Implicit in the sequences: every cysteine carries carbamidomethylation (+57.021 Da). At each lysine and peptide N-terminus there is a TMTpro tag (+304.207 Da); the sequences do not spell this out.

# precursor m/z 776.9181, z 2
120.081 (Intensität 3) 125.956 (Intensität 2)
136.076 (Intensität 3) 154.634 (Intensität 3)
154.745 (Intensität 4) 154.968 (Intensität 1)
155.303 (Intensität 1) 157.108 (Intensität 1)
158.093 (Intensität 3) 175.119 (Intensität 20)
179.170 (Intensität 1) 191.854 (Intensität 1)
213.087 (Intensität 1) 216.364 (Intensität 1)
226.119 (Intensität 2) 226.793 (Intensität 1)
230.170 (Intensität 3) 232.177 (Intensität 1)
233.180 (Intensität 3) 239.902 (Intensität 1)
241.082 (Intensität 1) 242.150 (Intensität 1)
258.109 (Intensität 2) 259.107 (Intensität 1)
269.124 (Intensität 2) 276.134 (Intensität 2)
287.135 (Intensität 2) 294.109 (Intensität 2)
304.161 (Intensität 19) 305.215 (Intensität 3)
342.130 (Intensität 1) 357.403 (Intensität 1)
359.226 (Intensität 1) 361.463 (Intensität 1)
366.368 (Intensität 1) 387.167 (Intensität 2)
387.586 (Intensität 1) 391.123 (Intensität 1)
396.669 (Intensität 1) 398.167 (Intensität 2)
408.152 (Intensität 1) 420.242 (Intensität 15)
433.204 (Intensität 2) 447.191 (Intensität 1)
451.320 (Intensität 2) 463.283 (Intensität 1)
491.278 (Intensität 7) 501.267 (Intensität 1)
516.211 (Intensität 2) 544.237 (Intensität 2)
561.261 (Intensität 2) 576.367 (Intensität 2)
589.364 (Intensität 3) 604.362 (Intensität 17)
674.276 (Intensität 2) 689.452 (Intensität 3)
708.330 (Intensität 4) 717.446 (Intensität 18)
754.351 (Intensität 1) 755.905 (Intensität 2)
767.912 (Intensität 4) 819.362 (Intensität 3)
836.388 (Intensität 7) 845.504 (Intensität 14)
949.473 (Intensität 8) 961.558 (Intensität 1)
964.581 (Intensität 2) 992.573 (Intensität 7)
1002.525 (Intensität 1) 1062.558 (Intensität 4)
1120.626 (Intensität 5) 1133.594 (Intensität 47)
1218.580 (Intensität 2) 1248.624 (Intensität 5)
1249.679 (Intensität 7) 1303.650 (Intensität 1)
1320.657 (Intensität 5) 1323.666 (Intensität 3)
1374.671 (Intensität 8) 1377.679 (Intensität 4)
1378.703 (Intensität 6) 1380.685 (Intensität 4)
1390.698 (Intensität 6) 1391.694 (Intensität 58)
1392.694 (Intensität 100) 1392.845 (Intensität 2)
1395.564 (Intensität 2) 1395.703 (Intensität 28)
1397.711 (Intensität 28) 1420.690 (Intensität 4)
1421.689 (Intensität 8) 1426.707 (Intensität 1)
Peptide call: DALIQFQEER
Estimated probability: 0.99
Alternatives: -
Modifications: only the fixed ones; Molecular formula: C62[13C]7H110N16[15N]2O22; Error: -0.1 ppm; Explained intensity: 40%
Annotated peaks: 175.119: y1; 304.161: y2; 433.204: y3; 561.261: y4; 708.330: y5; 836.388: y6; 949.473: y7; 1062.558: y8; 1133.594: y9; 420.242: b1; 491.278: b2; 604.362: b3; 717.446: b4; 845.504: b5; 992.573: b6; 1120.626: b7; 1249.679: b8; 157.108: y1-H2O; 158.093: y1-NH3; 287.135: y2-NH3; 544.237: y4-NH3; 819.362: y6-NH3; 463.283: a2; 576.367: a3; 689.452: a4; 964.581: a6; 767.912: prec-H2O 2+; 120.081: imm(F); 305.215: intact tag

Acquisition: Taxon: Mus musculus. Sample details: extract: streptavidin-enriched biotinylated proteins; fraction: fraction 3. Digestion: trypsin. Fragmentation technique: HCD.